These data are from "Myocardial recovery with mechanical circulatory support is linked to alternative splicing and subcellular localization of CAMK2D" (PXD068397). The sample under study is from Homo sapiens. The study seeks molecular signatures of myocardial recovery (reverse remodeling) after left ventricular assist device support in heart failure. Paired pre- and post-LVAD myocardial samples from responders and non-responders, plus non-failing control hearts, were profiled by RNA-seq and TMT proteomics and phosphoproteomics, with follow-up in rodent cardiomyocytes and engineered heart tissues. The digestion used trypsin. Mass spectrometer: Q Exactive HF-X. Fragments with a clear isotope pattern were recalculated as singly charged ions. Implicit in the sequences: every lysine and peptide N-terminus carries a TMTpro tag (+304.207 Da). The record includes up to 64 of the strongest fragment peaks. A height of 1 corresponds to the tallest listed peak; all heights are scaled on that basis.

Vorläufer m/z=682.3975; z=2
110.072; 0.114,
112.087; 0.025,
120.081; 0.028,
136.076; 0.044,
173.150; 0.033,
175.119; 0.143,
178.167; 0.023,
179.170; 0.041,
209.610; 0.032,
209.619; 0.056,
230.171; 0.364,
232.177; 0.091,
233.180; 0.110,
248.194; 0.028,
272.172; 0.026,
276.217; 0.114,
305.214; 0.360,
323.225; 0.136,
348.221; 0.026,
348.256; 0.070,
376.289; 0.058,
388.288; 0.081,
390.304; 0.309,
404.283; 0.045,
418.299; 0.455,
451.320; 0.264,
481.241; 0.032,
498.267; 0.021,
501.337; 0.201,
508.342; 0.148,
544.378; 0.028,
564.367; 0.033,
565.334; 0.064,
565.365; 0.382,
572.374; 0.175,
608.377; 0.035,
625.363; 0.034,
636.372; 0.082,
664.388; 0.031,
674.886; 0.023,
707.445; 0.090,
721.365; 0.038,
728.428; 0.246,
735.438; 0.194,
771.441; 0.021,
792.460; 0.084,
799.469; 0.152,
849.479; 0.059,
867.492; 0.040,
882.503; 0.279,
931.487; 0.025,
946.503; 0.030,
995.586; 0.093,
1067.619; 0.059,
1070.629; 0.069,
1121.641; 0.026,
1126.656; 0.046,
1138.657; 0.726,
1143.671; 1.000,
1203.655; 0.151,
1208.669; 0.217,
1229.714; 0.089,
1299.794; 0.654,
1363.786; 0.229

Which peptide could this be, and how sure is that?
LM(ox)AYGGK
Match probability: 0.99

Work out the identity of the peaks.
y1 (451.320), y2 (508.342), y3 (565.365), y4 (728.428), y5 (799.469), y6 (946.503), b1 (418.299), b2 (565.334), b3 (636.372), y6-CH4SO (882.503), b2-CH4SO (501.337), b3-CH4SO (572.374), b4-CH4SO (735.438), b5-CH4SO (792.460), b6-CH4SO (849.479), a1 (390.304), a3 (608.377), prec (1363.786), Imm-Y (136.076), cleaved tag (305.214)

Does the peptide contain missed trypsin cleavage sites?
Count: 0.

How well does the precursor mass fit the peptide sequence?
Using the theoretical m/z of 682.3986, one obtains an error of -1.6 ppm.

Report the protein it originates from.
Laminin subunit alpha-1 (LAMA1, P25391), residues 1230 to 1236; the same sequence is also encoded elsewhere (other genes: 1).

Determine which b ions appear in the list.
b1, b2 and b3.